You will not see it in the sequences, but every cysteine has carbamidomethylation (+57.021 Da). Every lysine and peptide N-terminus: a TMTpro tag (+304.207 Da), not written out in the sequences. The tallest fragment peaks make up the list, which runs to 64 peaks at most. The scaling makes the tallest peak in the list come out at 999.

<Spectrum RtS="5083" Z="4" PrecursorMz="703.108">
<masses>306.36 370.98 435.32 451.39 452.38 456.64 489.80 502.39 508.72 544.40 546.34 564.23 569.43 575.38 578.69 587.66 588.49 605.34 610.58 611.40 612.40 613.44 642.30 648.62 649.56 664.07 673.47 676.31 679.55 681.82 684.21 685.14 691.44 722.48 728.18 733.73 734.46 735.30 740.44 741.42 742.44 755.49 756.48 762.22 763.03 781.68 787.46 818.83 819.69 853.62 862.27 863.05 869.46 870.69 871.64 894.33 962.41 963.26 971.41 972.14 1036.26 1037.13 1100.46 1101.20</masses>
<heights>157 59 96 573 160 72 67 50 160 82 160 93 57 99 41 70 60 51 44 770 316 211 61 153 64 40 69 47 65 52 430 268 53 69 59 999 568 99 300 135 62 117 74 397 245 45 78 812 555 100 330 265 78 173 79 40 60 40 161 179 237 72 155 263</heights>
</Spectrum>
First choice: EAHLPPGAM(ox)AAVGLSW(diox)EECK (confidence 0.65); or EAHLPP(ox)GAMAAVGLSW(diox)EECK (confidence 0.25)
The doubt is over which residue is modified.
Protein: Fatty acid synthase (FASN, P49327)
Residues: 612-631
Organism: Homo sapiens
Precursor neutral mass: 2808.403 Da
Fragment ions for the first candidate:
733.73	b12 2+
818.83	b14 2+
611.40	y2
451.39	y1
684.21	b11 2+
762.22	b13 2+
862.27	b15 2+
612.40	y2 13C
740.44	y3
971.41	b16 2+
452.38	y1 13C
306.36	y2 2+
1100.46	b18 2+
648.62	b10 2+
741.42	y3 13C
755.49	b4
435.32	y4 2+
544.40	y5 2+
869.46	y4
756.48	b4 13C
642.30	b3
370.98	y3 2+

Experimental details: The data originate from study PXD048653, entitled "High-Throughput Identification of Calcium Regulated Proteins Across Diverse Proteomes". The sample under study is from Homo sapiens. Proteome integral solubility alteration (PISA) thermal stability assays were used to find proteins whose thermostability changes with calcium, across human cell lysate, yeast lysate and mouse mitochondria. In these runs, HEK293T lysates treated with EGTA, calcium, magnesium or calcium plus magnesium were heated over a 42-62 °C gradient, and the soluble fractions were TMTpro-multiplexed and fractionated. Conditions of this sample: strain: HEK293T; material: cell lysate, soluble fraction after heating; treatment: thermal gradient 42-62 °C (PISA); fraction: 3. Digestion of the proteins employed trypsin. Recorded with CID fragmentation (instrument: Orbitrap Eclipse). Fragment m/z values are accurate only to about 0.5.